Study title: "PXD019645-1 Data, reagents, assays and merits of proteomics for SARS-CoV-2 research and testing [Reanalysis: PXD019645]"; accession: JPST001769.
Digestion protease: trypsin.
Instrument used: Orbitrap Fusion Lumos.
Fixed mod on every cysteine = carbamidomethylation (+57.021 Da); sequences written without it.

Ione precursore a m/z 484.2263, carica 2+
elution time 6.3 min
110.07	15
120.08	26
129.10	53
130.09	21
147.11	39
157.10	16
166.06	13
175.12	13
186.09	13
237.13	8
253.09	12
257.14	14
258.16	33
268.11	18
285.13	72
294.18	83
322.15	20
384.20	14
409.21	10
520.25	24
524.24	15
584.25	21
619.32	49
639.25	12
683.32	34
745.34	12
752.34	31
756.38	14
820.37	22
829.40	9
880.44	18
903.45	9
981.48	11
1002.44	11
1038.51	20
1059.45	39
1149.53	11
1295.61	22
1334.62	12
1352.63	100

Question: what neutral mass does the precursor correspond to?
Multiplying (m/z − 1.00728) by 2 gives a neutral mass of 966.438 Da.

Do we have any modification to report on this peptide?
Yes. To report: oxidation on M6.

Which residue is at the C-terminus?
Arginine [R].

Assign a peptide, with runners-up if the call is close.
FHVFDM(ox)R - near certain

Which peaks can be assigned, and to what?
y1 +R = 175.12; y2 +M(ox) = 322.15; y4 +FD = 584.25; y5 +V = 683.32; y6 +H = 820.37; b2 +FH = 285.13; b3 +V = 384.20; y2-CH4SO = 258.16; y4-CH4SO = 520.25; y5-CH4SO = 619.32; y6-CH4SO = 756.38; a2 = 257.14; H immonium = 110.07; F immonium = 120.08

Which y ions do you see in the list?
y1, y2, y4, y5 and y6.

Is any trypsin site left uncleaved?
No missed sites.